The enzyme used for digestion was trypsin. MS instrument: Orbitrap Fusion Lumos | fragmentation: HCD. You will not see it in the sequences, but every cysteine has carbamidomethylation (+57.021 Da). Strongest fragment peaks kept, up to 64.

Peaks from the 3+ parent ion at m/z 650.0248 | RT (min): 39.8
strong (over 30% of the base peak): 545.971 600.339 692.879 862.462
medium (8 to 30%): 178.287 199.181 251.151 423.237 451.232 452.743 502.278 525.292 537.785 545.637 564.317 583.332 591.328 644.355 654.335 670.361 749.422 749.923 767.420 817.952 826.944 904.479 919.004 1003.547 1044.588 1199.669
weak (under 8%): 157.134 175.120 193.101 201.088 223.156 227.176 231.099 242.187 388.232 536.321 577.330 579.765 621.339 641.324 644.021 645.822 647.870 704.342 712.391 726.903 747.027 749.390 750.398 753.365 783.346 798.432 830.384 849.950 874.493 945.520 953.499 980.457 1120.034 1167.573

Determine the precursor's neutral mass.
1947.053 Da = 3 × (m/z − 1.00728).

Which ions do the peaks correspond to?
y1+ +R (175.120), y4+ +GVG (388.232), y5+ +H (525.292), y6+ +E (654.335), y7+ +L (767.420), y8+ +H (904.479), y8++ (452.743), y9+ +V (1003.547), y9++ (502.278), y11+ +PV (1199.669), y11++ (600.339), y13++ +GQ (692.879), y14++ +I (749.422), y15++ +H (817.952), y15+++ (545.637), y16++ +L (874.493), y16+++ (583.332), b2+ +AE (201.088), b4+ +LH (451.232), b5+ +I (564.317), b6+ +G (621.339), b9+ +QPV (945.520), b10+ +V (1044.588), b11++ +H (591.328), b12++ +L (647.870), b13++ +E (712.391), y7-NH3+ (750.398), a4+ (423.237), a5+ (536.321), precursor-H2O+++ (644.021), precursor-NH3+++ (644.355), int(LH-CO) (223.156), int(LH) (251.151), y15+++ M+1 (545.971), y14++ M+1 (749.923)

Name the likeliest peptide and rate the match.
AELHIGQPVVHLEHGVGR (99%)